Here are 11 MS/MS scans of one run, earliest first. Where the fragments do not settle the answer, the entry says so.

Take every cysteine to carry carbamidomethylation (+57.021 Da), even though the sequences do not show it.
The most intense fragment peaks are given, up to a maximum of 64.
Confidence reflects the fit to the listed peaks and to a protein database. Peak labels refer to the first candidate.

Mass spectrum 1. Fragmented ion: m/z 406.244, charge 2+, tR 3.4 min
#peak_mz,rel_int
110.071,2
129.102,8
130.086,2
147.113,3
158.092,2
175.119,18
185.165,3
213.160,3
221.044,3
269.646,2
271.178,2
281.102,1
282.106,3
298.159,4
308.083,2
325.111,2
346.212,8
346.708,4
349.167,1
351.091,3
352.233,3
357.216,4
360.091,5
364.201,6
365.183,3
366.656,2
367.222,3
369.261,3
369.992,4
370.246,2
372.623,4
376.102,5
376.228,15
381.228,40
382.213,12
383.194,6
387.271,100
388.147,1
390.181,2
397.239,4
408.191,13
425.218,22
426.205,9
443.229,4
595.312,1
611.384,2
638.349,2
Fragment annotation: no assignments
Call: unassigned

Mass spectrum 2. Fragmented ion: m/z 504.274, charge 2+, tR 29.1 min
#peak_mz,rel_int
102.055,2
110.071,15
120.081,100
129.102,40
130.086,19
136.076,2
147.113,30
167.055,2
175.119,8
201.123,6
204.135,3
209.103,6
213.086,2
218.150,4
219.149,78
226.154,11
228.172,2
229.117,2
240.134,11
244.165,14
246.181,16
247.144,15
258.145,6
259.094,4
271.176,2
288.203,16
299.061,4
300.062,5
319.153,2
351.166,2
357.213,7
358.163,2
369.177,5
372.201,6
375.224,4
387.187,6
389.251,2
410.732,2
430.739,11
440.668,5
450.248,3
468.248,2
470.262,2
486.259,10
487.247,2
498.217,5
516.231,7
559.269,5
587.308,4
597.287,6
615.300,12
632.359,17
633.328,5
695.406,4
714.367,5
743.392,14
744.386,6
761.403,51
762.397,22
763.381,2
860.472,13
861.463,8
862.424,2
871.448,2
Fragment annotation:
ion	m/z
y1 +K	147.113
y3 +VE	375.224
y6 +SLG	632.359
y7 +E	761.403
y8 +V	860.472
y8^2+	430.739
b2 +FV	247.144
b6	633.328
y1-18	129.102
y1-17	130.086
y2-18	258.145
y3-18	357.213
y7-18	743.392
y7-18^2+	372.201
a2	219.149
int. SL	201.123
int. VE	229.117
int. ESLG	387.187
imm(E)	102.055
imm(F)	120.081
Call: FVESLGVEK
Assignment confidence: 55%
Not ruled out: FVKEEVEK [15%]
Different peptides fit this precursor.

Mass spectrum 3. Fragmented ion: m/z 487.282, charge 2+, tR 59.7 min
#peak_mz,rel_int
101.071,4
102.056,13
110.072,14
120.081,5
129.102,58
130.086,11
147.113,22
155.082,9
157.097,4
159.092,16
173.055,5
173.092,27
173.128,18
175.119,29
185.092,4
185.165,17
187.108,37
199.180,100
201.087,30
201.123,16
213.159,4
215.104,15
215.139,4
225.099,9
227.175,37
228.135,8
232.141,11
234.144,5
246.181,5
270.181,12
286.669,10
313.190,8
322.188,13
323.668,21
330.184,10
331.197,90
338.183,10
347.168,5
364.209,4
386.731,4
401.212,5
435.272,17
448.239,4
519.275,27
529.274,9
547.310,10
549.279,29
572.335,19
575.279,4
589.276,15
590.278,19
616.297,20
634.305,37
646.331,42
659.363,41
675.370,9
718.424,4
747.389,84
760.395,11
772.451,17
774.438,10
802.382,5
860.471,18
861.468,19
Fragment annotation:
ion	m/z
y1 +K	147.113
y2 +S	234.144
y3 +P	331.197
y5 +ST	519.275
y6 +D	634.305
y7 +L	747.389
y8 +L	860.471
b2 +LL	227.175
y1-18	129.102
y1-17	130.086
y3-18	313.190
y6-18	616.297
a2	199.180
y8 M+1	861.468
Call: LLLDSTPSK
Assignment confidence: 98%
Not ruled out: -

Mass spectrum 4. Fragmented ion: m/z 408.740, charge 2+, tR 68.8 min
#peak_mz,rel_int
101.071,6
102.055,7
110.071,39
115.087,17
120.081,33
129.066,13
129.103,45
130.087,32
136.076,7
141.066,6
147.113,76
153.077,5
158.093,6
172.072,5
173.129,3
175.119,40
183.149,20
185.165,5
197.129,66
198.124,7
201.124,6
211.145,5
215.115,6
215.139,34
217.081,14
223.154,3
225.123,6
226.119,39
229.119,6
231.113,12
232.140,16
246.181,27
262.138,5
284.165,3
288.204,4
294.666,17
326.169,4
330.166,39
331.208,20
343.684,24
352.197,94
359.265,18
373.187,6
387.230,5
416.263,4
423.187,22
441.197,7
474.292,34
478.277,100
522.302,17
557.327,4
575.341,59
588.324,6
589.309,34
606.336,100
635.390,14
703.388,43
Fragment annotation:
ion	m/z
y1 +R	175.119
y2 +G	232.140
y3 +V	331.208
y4 +F	478.277
y5 +Q	606.336
y6 +P	703.388
y6^2+	352.197
b2 +LP	211.145
y1-17	158.093
y2-17	215.115
y5-17	589.309
y6-17^2+	343.684
a2	183.149
int. PQ-28	198.124
int. PQ	226.119
int. PQF	373.187
imm(Q)	101.071
imm(F)	120.081
Call: LPQFVGR
Assignment confidence: 95%
Not ruled out: -

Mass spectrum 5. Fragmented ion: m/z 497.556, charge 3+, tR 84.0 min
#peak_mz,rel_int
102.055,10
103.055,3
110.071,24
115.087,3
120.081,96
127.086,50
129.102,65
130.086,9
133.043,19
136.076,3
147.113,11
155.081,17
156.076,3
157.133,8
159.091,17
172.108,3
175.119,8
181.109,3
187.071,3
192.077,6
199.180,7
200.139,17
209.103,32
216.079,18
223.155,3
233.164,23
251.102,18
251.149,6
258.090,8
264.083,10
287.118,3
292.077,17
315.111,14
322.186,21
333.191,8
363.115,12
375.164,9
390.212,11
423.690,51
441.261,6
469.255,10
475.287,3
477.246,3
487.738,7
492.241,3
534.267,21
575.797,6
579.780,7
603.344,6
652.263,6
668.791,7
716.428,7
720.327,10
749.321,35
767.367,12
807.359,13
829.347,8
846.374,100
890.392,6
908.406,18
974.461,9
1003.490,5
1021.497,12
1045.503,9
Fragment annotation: no assignments
Call: no confident match
Several fragments fit a peptide of similar m/z: FLAHITSGEGSGWK, charge 3, m/z 497.25; its peaks: y1 147.113, y2 333.191, y3 390.212, b4 469.255, y4 477.246, y5 534.267, y7 720.327, y8 807.359, y9 908.406, y10 1021.497

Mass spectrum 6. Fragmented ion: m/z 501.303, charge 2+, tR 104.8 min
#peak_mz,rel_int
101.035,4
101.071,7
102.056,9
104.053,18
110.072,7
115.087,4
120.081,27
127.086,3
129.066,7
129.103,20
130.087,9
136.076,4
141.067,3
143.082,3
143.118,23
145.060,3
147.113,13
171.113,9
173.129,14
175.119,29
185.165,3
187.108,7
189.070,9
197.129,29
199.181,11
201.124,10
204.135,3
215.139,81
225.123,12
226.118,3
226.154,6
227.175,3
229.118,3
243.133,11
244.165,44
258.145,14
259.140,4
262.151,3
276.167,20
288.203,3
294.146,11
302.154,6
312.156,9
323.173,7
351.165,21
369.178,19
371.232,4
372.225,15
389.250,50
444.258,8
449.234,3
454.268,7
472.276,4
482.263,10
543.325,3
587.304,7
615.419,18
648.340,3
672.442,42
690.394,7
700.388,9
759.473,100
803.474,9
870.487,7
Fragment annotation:
ion	m/z
y1 +R	175.119
y2 +T	276.167
y3 +L	389.250
y5 +LI	615.419
y6 +G	672.442
y7 +S	759.473
b2 +EL	243.133
y2-17	259.140
y3-17	372.225
y7-18^2+	371.232
b2-18	225.123
b3-18	312.156
b4-18	369.178
b5-18	482.263
a1	102.056
a2	215.139
int. GL-28	143.118
int. SG	145.060
int. GL	171.113
int. LS-28	173.129
int. LI-28	199.181
int. LS	201.124
int. LI	227.175
int. LSG	258.145
Call: ELSGLILTR
Assignment confidence: 90%
Not ruled out: -

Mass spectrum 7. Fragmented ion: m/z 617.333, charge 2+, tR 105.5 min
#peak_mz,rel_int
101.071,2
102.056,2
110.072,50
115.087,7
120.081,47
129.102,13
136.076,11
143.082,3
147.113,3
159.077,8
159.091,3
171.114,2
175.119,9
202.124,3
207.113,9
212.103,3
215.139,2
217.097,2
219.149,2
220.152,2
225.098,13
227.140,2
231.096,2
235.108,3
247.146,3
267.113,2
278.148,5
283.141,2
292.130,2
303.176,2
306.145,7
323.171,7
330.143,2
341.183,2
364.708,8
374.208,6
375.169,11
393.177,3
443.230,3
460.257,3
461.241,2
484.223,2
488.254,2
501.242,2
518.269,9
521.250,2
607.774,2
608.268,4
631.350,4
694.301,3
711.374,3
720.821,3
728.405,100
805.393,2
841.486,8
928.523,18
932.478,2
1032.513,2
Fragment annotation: no assignments
Call: unassigned

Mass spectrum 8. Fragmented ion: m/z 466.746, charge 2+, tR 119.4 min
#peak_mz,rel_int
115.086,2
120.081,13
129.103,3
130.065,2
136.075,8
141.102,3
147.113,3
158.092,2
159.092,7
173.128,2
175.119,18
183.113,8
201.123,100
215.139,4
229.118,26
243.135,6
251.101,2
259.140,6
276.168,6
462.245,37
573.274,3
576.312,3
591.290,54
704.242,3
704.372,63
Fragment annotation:
ion	m/z
y1 +R	175.119
y3 +TW	462.245
y4 +E	591.290
y5 +L	704.372
b2 +DI	229.118
y1-17	158.092
y4-18	573.274
a2	201.123
int. LE-28	215.139
int. LE	243.135
imm(W)	159.092
Call: DILETWR
Assignment confidence: 35%
Not ruled out: DLLEWTR [35%]
Different peptides fit this precursor.

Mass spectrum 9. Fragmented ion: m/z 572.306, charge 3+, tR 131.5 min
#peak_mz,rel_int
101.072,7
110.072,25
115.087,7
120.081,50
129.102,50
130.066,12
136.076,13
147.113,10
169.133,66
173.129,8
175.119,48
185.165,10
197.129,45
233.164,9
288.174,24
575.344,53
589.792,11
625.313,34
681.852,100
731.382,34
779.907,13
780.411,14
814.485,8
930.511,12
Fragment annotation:
ion	m/z
y1 +R	175.119
y4 +PFR	575.344
y4^2+	288.174
y10^2+	589.792
y11^2+ +A	625.313
y12^2+ +L	681.852
y13^2+ +V	731.382
y14^2+ +P	779.907
a2	129.102
int. VP-28	169.133
int. VP	197.129
imm(F)	120.081
y14^2+ M+1	780.411
Call: GVPVLAGVCATDPFRR
Assignment confidence: 90%
Not ruled out: -

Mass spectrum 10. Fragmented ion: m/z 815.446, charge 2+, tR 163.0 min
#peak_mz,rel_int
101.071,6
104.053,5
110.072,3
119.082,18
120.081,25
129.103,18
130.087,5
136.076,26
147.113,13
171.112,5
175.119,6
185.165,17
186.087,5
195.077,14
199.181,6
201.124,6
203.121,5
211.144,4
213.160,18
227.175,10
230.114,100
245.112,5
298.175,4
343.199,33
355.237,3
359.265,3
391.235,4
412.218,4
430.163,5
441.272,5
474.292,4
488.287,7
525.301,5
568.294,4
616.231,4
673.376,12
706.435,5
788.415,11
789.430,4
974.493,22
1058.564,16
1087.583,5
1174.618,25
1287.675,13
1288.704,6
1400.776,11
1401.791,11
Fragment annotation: no assignments
Call: no peptide assigned

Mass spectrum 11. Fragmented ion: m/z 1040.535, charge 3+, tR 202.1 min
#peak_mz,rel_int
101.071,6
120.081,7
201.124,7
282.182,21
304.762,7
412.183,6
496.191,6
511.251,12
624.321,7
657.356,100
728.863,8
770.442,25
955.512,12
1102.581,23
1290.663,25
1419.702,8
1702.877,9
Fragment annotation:
ion	m/z
y6	657.356
y7 +L	770.442
y9 +NA	955.512
y10 +F	1102.581
y12 +ST	1290.663
b2 +VT	201.124
b3-18	282.182
int. PADQ	412.183
int. PADQV	511.251
imm(Q)	101.071
imm(F)	120.081
Call: VTVFQQPHYLQNFVQSTFNALPADQVK
Assignment confidence: 60%
Not ruled out: -

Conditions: Proteins were subjected to digestion with trypsin. Spectra were acquired on Q Exactive.